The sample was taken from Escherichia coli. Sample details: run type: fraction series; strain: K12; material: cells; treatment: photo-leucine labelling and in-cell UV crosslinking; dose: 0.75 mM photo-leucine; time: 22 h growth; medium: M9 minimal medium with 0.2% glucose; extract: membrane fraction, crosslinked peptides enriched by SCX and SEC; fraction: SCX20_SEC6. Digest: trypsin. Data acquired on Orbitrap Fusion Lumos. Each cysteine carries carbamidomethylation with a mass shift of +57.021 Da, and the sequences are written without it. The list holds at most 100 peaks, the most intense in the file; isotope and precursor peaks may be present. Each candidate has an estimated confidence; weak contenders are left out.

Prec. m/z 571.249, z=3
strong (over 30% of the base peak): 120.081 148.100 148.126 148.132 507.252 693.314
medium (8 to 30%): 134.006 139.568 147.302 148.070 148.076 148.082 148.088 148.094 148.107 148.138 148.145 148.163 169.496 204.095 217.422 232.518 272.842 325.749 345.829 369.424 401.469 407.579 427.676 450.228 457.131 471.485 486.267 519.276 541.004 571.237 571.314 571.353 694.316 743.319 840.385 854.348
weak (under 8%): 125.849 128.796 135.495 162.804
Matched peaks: 120.081 imm(F); 427.676 b8-H2O^2+; 450.228 y4; 507.252 y5; 693.314 y7; 694.316 y7 isotope; 840.385 y8; 854.348 b8-H2O
Suggested sequence: LGSHNDM[Oxidation]TFGEGTSSR, 0.90
Mods: oxidation on M7
Calculated monoisotopic mass: 1710.7268 Da
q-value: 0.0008
From protein: Antigen 43 (flu, P39180)
Residues: 924-939
Observed mass: 1710.725 Da
Residues whose order the peaks leave open: L1-T8, G10-E11, T13-R16